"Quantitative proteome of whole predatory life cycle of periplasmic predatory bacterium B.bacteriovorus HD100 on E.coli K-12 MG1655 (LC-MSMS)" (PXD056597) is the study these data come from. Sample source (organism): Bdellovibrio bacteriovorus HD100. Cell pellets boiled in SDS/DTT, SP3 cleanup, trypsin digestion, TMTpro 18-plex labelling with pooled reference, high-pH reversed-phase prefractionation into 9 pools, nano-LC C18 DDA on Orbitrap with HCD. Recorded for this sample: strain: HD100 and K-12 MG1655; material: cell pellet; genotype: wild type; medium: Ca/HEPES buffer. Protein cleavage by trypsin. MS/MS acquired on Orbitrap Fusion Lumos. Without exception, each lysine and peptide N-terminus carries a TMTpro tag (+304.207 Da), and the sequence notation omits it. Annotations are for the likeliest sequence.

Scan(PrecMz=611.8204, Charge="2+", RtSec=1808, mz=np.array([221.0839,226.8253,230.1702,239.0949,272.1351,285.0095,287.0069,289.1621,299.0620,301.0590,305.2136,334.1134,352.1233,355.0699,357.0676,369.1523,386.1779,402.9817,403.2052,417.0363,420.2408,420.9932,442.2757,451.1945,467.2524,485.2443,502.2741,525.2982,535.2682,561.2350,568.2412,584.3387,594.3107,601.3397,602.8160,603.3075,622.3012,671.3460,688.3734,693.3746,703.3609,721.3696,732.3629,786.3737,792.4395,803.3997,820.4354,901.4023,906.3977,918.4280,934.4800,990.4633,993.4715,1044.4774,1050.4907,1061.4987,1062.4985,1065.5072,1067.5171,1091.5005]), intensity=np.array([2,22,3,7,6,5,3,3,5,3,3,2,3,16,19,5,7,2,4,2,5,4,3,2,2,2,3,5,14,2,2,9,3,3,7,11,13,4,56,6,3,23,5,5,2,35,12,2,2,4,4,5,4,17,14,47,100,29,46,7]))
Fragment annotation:
m/z 289.16: y2 +NR
m/z 403.21: y3 +N
m/z 502.27: y4 +V
m/z 601.34: y5 +V
m/z 688.37: y6 +S
m/z 803.40: y7 +D
m/z 420.24: b1 +D
m/z 535.27: b2 +D
m/z 622.30: b3 +S
m/z 721.37: b4 +V
m/z 820.44: b5 +V
m/z 934.48: b6 +N
m/z 272.14: y2-NH3
m/z 386.18: y3-NH3
m/z 485.24: y4-NH3
m/z 671.35: y6-NH3
m/z 786.37: y7-NH3
m/z 703.36: b4-H2O
m/z 594.31: a3
m/z 693.37: a4
m/z 792.44: a5
m/z 602.82: prec-H2O 2+
m/z 603.31: prec-NH3 2+
m/z 305.21: whole tag
Best hit: DDSVVNNR 99%
Modifications: only the fixed ones
Precursor error: -1.0 ppm
Share of listed intensity explained: 36%
Bond coverage: 6 of 7
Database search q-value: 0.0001
Protein match: Serine aminopeptidase S33 domain-containing protein (Bd0878, Q6MPH6)
Measured neutral mass: 1221.626 Da